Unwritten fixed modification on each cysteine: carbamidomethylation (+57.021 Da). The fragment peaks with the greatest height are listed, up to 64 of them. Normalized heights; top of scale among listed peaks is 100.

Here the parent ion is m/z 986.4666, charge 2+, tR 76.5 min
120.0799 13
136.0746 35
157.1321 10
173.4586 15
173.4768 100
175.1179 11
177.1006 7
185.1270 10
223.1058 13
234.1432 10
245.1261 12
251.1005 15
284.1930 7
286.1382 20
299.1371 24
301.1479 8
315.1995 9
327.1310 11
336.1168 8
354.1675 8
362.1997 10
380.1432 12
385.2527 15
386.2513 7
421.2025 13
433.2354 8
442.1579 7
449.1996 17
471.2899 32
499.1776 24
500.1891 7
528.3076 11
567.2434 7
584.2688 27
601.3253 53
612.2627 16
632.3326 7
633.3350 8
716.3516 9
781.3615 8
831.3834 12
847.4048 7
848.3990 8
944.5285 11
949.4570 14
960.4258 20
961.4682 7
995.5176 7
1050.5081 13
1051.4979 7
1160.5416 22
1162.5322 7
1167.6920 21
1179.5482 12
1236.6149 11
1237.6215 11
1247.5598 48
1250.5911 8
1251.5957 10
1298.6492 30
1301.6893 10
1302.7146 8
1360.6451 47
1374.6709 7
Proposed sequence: YYDGIISSLEDDPAAQSK
Match probability: 0.99
Alternative assignments: none
Mods: none; Chemical formula: C86H130N20O33; Share of listed intensity explained: 43%; Bonds covered: 13 of 17; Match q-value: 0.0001
Annotation: y2 +SK 234.1432, y3 +Q 362.1997, y4 +A 433.2354, y6 +PA 601.3253, y7 +D 716.3516, y8 +D 831.3834, y9 +E 960.4258, y11 +SL 1160.5416, y12 +S 1247.5598, y13 +I 1360.6451, b2 +YY 327.1310, b3 +D 442.1579, b4 +G 499.1776, b5 +I 612.2627, a2 299.1371, a5 584.2688, GII internal 284.1930, DGI internal 286.1382, YDG internal 336.1168, YDGI internal 449.1996, immonium Y 136.0746

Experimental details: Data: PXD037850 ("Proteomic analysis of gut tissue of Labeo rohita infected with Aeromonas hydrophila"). The specimen is from Labeo rohita. Sample details: material: intestine tissue; treatment: vehicle (PBS injection); time: 48 hours post infection. Enzyme: trypsin. Spectra were recorded on Orbitrap Fusion using HCD fragmentation.